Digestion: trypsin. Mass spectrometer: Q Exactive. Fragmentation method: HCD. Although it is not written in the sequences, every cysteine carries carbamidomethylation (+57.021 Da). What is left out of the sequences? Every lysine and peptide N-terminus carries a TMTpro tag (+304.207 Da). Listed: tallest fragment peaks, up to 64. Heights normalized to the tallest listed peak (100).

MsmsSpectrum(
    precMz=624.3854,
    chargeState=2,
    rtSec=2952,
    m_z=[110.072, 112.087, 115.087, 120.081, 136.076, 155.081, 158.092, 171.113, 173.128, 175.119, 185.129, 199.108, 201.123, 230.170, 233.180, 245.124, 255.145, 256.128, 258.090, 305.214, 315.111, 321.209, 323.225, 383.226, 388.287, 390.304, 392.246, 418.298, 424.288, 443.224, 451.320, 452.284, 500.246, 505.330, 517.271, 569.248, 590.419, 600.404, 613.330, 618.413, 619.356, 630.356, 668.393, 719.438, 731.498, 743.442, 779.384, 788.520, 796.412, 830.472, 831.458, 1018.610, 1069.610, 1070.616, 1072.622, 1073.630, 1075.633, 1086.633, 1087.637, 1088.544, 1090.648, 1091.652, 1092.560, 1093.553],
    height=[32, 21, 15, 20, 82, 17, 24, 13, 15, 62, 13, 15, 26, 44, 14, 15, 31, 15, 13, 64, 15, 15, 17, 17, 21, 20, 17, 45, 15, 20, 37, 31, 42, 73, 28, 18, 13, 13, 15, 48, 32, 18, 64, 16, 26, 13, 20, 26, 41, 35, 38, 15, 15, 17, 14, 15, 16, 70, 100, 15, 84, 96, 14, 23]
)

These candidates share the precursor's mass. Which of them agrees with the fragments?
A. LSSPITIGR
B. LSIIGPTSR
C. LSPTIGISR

B, sequence LSIIGPTSR.

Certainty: 99%
Explained peaks: 175.119 y1, 517.271 y5, 630.356 y6, 743.442 y7, 830.472 y8, 418.298 b1, 505.330 b2, 618.413 b3, 731.498 b4, 788.520 b5, 158.092 y1-17, 245.124 y2-17, 443.224 y4-17, 500.246 y5-17, 613.330 y6-17, 600.404 b3-18, 390.304 a1, 590.419 a3, 256.128 internal GPT, 112.087 Imm-R-17, 305.214 whole tag